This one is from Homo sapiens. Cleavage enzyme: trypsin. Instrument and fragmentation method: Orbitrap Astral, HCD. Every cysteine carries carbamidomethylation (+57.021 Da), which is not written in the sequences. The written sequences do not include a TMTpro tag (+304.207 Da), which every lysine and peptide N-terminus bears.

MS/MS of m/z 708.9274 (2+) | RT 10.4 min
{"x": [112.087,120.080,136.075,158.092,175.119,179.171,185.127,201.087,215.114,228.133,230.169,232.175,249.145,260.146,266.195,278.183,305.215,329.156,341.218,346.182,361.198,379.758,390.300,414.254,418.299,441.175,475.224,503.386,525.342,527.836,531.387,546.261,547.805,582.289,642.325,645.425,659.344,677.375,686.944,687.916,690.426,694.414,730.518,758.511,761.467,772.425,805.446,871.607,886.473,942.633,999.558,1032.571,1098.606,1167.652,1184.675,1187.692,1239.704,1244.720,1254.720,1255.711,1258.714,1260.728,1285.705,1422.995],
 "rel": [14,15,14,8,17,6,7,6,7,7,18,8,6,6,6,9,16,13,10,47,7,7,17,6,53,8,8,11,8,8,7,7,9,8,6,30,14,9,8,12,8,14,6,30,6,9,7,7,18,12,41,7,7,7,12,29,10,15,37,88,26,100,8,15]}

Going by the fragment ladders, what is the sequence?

The neutral mass calculated from the precursor m/z 708.9274 and charge 2+ is 1415.840 Da.

From a start of water plus a proton (19.018), the y ions read from the C-terminal end:
y1 175.119: +156.101 = R
y3 346.182: +171.063 = tentatively G + N, order unknown
y4 475.224: +129.042 = E
y5 546.261: +71.037 = A
y6 659.344: +113.083 = L/I
y7 772.425: +113.081 = L/I
y8 886.473: +114.048 = N
y9 999.558: +113.085 = L/I
From the end of the y ladder to the whole peptide (MH+): 417.29 = L/I with the terminal +304.21

Series: b; read from: N-terminus; start: a proton (1.007):
b1 418.299: +417.292 = L/I with the terminal +304.21
b2 531.387: +113.088 = L/I
b3 645.425: +114.038 = N
b4 758.511: +113.086 = L/I
b5 871.607: +113.096 = L/I
b6 942.633: +71.026 = A

Reading, N- to C-terminus: LLNLLAE<171.063>R (unresolved stretches are given as masses). L = Leu or Ile.

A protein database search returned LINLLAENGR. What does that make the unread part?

- NG: calculated 171.064, observed 171.063
Peptide mass: 1415.842 Da (calculated).

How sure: almost certain, 99%
Annotated peaks: 112.087: imm. R-NH3; 158.092: y1-NH3; 175.119: y1; 215.114: y2-NH3; 305.215: intact tag; 329.156: y3-NH3; 341.218: INL internal; 346.182: y3; 390.300: a1; 418.299: b1; 475.224: y4; 503.386: a2; 531.387: b2; 546.261: y5; 642.325: y6-NH3; 645.425: b3; 659.344: y6; 730.518: a4; 758.511: b4; 772.425: y7; 871.607: b5; 886.473: y8; 942.633: b6; 999.558: y9